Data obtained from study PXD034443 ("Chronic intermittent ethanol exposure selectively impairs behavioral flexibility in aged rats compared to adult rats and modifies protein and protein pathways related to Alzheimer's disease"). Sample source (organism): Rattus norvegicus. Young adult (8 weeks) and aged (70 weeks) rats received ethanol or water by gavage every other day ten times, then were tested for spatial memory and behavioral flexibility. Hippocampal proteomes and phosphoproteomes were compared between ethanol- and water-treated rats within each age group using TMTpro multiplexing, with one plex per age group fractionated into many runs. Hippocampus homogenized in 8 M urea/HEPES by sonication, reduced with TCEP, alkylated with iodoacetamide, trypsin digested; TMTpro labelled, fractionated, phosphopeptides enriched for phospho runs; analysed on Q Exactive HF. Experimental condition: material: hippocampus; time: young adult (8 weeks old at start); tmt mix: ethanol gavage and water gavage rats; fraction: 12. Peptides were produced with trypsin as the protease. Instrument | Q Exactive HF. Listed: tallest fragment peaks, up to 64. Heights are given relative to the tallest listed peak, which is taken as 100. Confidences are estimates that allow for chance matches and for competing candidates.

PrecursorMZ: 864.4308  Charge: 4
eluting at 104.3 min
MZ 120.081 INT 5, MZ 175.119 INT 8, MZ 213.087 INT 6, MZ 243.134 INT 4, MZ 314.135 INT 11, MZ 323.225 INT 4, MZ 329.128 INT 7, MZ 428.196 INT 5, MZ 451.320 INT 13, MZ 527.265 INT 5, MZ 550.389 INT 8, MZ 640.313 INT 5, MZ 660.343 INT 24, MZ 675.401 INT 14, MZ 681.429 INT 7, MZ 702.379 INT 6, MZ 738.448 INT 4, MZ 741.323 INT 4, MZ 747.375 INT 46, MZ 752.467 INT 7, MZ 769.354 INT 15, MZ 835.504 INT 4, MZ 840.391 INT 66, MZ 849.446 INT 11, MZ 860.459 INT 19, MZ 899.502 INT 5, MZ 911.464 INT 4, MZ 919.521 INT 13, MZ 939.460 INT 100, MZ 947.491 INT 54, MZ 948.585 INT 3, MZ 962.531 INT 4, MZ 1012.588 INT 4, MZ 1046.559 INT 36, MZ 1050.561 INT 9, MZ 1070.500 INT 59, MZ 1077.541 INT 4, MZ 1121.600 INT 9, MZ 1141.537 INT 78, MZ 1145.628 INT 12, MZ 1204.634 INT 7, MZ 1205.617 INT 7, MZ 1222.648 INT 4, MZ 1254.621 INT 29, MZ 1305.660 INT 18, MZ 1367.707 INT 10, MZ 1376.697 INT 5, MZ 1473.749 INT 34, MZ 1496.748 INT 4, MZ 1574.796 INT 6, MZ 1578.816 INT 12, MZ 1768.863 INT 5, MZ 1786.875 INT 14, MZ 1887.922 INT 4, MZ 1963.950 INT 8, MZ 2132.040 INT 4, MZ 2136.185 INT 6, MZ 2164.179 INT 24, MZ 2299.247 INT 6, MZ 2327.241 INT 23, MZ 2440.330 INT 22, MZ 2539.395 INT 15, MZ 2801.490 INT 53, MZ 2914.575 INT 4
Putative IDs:
- (+304.21)-MGM(+15.99)EAVMALLEATPDTPAC(+57.02)VVSLSGNQSVR	0.60
- (+304.21)-M(+15.99)GMEAVMALLEATPDTPAC(+57.02)VVSLSGNQSVR	0.40
Taxon: Rattus norvegicus
Measured neutral mass: 3453.694 Da
Assignments for the first candidate: y1 at 175.119 | PD internal at 213.087 | LE internal at 243.134 | TPD internal at 314.135 | PAC(+57.02) internal at 329.128 | PAC(+57.02)V internal at 428.196 | PAC(+57.02)VV internal at 527.265 | b3 at 640.313 | y6 at 660.343 | y7 at 747.375 | b4 at 769.354 | b5 at 840.391 | y8 at 860.459 | a6 at 911.464 | b6 at 939.460 | y9 at 947.491 | y10 at 1046.559 | b7 at 1070.500 | b8-CH4SO at 1077.541 | b8 at 1141.537 | y11 at 1145.628 | b9 at 1254.621 | y12 at 1305.660 | b10 at 1367.707 | y13 at 1376.697 | y14 at 1473.749 | b11 at 1496.748 | y15 at 1574.796 | y17-H2O at 1768.863 | y17 at 1786.875 | y18 at 1887.922 | b16-H2O at 1963.950 | b18-H2O at 2132.040